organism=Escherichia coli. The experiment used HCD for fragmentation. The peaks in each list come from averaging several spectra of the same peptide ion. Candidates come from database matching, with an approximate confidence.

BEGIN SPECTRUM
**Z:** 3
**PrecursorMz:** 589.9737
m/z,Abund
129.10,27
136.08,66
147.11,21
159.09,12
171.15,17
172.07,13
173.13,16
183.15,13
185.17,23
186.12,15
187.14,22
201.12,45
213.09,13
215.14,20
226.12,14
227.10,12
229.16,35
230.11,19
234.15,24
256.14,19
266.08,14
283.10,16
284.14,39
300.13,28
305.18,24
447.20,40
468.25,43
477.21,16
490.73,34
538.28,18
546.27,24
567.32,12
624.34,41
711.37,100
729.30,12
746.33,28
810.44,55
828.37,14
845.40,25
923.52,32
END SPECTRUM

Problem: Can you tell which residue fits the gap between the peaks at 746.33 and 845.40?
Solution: The peaks are 99.07 apart, matching valine (V) with residue mass 99.07.

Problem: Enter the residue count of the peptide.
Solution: Residues: 16.

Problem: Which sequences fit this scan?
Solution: NGQPWYVLVSGVYASK
Reliability: confident

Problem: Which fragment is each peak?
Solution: 129.10 is y1-H2O, 136.08 is immonium Y, 147.11 is y1, 159.09 is immonium W, 172.07 is b2, 226.12 is int(QP), 234.15 is y2, 256.14 is int(PW-CO), 283.10 is b3-NH3, 284.14 is int(PW), 300.13 is b3, 305.18 is y3, 447.20 is int(PWY), 468.25 is y4, 546.27 is int(PWYV), 567.32 is y5, 624.34 is y6, 711.37 is y7, 729.30 is b6-NH3, 746.33 is b6, 810.44 is y8, 828.37 is b7-NH3, 845.40 is b7, 923.52 is y9